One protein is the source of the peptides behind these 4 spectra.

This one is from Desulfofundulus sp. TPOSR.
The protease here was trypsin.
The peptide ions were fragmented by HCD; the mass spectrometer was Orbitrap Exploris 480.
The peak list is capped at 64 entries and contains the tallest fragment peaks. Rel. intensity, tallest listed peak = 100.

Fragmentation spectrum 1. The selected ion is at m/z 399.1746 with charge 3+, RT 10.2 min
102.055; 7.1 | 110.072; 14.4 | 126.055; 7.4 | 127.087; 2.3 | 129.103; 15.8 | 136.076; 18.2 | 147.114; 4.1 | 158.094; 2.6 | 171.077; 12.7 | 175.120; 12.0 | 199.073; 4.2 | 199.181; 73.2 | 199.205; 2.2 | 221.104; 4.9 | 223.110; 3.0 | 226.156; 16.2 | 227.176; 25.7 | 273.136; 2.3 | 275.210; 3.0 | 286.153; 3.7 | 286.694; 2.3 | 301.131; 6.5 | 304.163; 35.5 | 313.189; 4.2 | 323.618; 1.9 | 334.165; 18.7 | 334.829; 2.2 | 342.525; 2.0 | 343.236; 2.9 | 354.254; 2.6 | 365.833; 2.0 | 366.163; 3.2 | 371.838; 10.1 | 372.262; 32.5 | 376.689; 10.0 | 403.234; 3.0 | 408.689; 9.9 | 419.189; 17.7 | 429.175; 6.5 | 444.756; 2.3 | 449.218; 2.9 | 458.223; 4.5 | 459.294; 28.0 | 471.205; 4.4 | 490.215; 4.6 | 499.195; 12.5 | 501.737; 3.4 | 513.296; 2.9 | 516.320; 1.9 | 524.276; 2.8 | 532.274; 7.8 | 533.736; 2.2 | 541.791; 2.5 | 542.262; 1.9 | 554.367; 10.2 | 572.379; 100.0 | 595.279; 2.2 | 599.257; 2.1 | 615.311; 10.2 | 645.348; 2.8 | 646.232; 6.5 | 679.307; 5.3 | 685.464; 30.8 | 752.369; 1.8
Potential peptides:
  ESYHM[Oxidation]IDER [99%]
Interpreted peaks:
102.055  a(1)
110.072  imm(H)
136.076  imm(Y)
158.094  y(1)-NH3
175.120  y(1)
199.073  b(2)-H2O
286.153  y(2)-H2O
304.163  y(2)
323.618  b(5)-H2O^2+
376.689  y(6)-CH4SO^2+
408.689  y(6)^2+
419.189  y(3)
458.223  y(7)-CH4SO^2+
490.215  y(7)^2+
499.195  b(4)-H2O
501.737  y(8)-CH4SO^2+
532.274  y(4)
533.736  y(8)^2+
615.311  y(5)-CH4SO
646.232  b(5)-H2O
679.307  y(5)
752.369  y(6)-CH4SO

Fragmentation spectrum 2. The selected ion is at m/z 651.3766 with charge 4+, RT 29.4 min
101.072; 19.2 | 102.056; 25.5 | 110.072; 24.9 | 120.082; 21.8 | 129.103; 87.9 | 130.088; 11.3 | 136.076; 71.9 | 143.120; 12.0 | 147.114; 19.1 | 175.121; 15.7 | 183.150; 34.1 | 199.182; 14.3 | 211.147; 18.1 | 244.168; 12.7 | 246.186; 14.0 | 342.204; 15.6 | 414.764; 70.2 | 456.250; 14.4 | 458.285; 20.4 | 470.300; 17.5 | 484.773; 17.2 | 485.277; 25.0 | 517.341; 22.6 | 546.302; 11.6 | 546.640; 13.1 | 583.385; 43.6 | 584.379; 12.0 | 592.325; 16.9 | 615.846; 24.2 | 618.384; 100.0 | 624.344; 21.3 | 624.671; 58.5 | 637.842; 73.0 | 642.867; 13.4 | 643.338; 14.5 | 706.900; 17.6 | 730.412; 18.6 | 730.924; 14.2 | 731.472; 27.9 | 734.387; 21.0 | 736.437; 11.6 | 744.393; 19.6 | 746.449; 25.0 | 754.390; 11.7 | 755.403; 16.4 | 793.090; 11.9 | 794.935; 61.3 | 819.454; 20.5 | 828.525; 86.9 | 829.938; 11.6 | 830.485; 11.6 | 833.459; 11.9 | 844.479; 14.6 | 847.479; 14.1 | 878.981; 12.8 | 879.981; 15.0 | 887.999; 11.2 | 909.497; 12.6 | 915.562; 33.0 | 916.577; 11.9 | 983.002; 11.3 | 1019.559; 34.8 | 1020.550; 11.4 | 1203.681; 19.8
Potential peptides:
  KIEVIYSGELAKQEVSPITTAVVK [99%]
Interpreted peaks:
101.072  imm(Q)
102.056  imm(E)
129.103  y(1)-H2O
130.088  y(1)-NH3
136.076  imm(Y)
147.114  y(1)
183.150  PI-CO internal
211.147  PI internal
246.186  y(2)
342.204  IEV internal
414.764  y(8)^2+
458.285  y(9)^2+
470.300  b(4)
485.277  KQEV internal
517.341  y(5)
583.385  b(5)
592.325  b(16)^3+
618.384  y(6)
624.671  b(17)^3+
730.412  b(13)^2+
731.472  y(7)
746.449  b(6)
794.935  b(14)^2+
819.454  b(23)^3+
828.525  y(8)
844.479  b(15)^2+
878.981  b(16)-H2O^2+
887.999  b(16)^2+
915.562  y(9)
1019.559  b(9)
1203.681  b(11)

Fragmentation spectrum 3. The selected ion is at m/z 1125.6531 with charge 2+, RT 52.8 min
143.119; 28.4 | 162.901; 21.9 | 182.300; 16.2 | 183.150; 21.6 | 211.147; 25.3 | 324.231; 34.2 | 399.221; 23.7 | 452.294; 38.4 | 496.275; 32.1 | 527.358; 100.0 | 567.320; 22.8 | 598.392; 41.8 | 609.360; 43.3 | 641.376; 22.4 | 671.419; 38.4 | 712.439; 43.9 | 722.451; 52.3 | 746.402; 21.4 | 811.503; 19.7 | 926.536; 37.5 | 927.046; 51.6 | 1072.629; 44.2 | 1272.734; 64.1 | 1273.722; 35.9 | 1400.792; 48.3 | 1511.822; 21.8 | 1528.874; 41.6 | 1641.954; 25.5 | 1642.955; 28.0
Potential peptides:
  GLLDPILQQTVNFVNAPVLAK [99%]
Interpreted peaks:
143.119  a(2)
324.231  PIL internal
399.221  b(4)
496.275  b(5)
527.358  y(5)
598.392  y(6)
609.360  b(6)
712.439  y(7)
722.451  b(7)
811.503  y(8)
926.536  y(17)^2+
927.046  y(17)^2+ iso1
1072.629  y(10)
1272.734  y(12)
1400.792  y(13)
1511.822  y(14)-NH3
1528.874  y(14)
1641.954  y(15)
1642.955  y(15) iso1

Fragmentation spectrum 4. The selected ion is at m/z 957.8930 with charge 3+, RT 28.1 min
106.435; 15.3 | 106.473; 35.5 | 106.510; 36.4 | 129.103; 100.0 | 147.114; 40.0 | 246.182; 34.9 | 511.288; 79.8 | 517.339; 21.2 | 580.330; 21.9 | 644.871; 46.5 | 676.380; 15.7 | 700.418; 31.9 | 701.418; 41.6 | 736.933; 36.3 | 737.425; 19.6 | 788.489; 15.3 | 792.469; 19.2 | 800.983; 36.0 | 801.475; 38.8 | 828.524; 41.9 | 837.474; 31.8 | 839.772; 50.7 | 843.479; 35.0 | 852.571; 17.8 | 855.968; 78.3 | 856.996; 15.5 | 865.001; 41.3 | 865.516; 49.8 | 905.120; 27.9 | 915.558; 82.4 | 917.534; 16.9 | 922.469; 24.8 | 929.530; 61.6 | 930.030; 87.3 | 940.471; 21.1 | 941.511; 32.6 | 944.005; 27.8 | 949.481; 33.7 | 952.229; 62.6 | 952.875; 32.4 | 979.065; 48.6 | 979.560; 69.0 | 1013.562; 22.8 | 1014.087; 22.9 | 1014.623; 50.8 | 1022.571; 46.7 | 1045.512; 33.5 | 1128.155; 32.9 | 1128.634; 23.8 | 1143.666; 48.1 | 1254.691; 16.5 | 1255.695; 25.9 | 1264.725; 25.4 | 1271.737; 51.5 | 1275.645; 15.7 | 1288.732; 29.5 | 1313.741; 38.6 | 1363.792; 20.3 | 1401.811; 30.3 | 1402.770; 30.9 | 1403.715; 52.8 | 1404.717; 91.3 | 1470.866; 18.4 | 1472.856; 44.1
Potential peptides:
  IRKIEVIYSGELAKQEVSPITTAVVK [99%]
Interpreted peaks:
129.103  y(1)-H2O
147.114  y(1)
246.182  y(2)
517.339  y(5)
644.871  b(11)^2+
700.418  y(13)^2+
701.418  b(12)^2+
736.933  b(13)^2+
792.469  y(15)^2+
800.983  b(14)^2+
828.524  y(8)
852.571  b(7)
856.996  y(16)^2+
865.001  b(15)^2+
915.558  y(9)
929.530  b(16)^2+
930.030  b(16)^2+ iso1
952.229  prec-NH3^3+
979.065  b(17)^2+
979.560  b(17)^2+ iso1
1013.562  b(18)-H2O^2+
1014.623  y(10)
1022.571  b(18)^2+
1143.666  y(11)
1254.691  y(12)-NH3
1255.695  b(23)-NH3^2+
1271.737  y(12)
1288.732  b(11)
1313.741  b(24)^2+
1401.811  b(12)
1470.866  y(14)
1472.856  b(13)

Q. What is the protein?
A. D-3-phosphoglycerate dehydrogenase (SAMN02745219_03140, A0A1M6LFM6, Desulfofundulus thermosubterraneus).

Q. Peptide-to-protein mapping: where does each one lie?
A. ESYHMIDER (208-216), IRKIEVIYSGELAKQEVSPITTAVVK (347-372), KIEVIYSGELAKQEVSPITTAVVK (349-372), GLLDPILQQTVNFVNAPVLAK (373-393).

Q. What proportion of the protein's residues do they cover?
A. 11% of the sequence (56 out of 527 residues).